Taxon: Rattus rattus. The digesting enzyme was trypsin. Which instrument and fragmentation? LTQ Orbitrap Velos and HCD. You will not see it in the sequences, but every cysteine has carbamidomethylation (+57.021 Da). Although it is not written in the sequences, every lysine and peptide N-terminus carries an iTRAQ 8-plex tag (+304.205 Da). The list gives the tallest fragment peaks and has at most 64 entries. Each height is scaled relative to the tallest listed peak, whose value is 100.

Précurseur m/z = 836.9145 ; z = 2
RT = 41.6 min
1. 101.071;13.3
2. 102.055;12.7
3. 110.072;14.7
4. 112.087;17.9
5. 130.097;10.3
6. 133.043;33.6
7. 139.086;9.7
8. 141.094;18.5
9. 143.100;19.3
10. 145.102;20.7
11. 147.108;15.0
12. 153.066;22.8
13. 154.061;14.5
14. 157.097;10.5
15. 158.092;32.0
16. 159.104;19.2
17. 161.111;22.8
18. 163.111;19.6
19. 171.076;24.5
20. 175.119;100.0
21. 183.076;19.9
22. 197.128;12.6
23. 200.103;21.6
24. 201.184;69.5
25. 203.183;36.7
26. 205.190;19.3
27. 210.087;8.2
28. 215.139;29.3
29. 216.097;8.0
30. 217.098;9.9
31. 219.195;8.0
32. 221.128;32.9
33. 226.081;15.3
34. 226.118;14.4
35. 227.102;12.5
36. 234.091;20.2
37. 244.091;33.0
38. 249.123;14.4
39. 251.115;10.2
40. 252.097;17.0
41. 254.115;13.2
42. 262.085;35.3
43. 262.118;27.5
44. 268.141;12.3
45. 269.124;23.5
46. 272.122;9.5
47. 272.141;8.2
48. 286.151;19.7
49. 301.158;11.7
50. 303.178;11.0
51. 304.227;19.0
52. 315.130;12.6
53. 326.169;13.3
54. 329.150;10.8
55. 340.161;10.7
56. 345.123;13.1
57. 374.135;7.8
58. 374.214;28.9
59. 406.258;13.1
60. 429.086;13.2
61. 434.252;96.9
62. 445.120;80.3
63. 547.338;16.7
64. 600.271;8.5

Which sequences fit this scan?
ELTCTFNEAQR
Estimated confidence: confident
Runners-up: none found

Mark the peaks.
m/z 101.071: imm(Q)
m/z 102.055: imm(E)
m/z 112.087: imm(R-NH3)
m/z 133.043: imm(C(cam))
m/z 158.092: y1-NH3
m/z 175.119: y1
m/z 286.151: y2-NH3
m/z 303.178: y2
m/z 315.130: internal NEA
m/z 329.150: internal EAQ
m/z 374.214: y3
m/z 406.258: a1
m/z 434.252: b1
m/z 547.338: b2
m/z 600.271: y5-NH3

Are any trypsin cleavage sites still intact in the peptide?
Missed cleavages: none.

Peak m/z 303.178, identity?
The identity of the m/z 303.178 peak is y2: the last 2 residues (QR), charge 1+.

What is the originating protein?
G protein-coupled receptor kinase 3 (Grk3, P26819, Rattus norvegicus), residues 646 to 656 (not unique: other genes encoding it, 1).